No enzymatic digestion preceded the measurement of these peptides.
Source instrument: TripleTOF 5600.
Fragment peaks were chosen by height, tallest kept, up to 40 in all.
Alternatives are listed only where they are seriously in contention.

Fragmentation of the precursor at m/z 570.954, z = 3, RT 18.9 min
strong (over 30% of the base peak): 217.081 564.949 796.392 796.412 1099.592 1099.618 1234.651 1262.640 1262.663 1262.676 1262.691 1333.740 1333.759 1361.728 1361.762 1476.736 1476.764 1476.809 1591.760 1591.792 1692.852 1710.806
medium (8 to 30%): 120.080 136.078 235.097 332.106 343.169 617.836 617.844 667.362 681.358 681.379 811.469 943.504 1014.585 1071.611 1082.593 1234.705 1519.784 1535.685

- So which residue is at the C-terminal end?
  It is threonine (T).

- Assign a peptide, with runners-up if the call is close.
  1. RGEPRFISVGYVDDT | high, 99%

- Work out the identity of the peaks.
  1476.76	b13
796.39	b14^2+
1262.66	b11
1591.79	b14
1361.73	b12
217.08	y2-H2O
1333.74	a12
1099.59	b10
564.95	parent-H2O^3+
136.08	imm(Y)
332.11	y3-H2O
681.38	b12^2+
1071.61	a10
235.10	y2
343.17	b3
943.50	b8
1082.59	b10-NH3
120.08	imm(F)

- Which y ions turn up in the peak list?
  y2.

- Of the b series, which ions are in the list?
  b3, b8, b10, b11, b12, b13 and b14.

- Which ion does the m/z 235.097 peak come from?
  m/z: 235.097 | Ion: y2 | Description: the last 2 residues (DT), charge 1+

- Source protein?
  HLA class I histocompatibility antigen, B alpha chain (HLA-B, P01889), residues 41 to 55 (not unique: other genes encoding it, 2).